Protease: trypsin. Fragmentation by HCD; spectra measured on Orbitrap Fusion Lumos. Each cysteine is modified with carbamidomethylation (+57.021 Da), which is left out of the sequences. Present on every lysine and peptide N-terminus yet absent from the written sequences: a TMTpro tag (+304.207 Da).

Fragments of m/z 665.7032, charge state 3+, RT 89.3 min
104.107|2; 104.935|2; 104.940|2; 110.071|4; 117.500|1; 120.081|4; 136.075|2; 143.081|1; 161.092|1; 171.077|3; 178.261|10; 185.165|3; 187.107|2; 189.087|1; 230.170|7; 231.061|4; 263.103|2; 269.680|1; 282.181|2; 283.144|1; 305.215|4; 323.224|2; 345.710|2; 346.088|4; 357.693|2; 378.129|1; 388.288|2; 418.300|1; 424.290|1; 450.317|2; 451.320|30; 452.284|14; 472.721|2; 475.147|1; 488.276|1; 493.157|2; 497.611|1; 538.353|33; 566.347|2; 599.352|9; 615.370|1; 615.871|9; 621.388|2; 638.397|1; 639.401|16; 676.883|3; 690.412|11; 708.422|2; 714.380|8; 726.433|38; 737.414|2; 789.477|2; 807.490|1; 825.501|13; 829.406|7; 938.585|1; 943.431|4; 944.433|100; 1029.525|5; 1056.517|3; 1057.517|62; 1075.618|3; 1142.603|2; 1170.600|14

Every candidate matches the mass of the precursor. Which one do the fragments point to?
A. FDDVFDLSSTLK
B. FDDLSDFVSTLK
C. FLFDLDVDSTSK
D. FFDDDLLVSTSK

D, which is FFDDDLLVSTSK.

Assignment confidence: 0.99
Matched peaks:
imm. F 120.081
internal-ST-CO 161.092
internal-ST-H2O 171.077
internal-VS 187.107
internal-ST 189.087
internal-DD 231.061
internal-FD 263.103
y2++ 269.680
cleaved tag 305.215
internal-DDD 346.088
internal-FDD 378.129
a1 424.290
y1 451.320
b1 452.284
internal-FDDD 493.157
y2 538.353
b2 599.352
y3-H2O 621.388
y3 639.401
y4-H2O 708.422
b3 714.380
y4 726.433
y5-H2O 807.490
y5 825.501
b4 829.406
y6 938.585
b5 944.433
a6 1029.525
b6 1057.517
a7 1142.603
b7 1170.600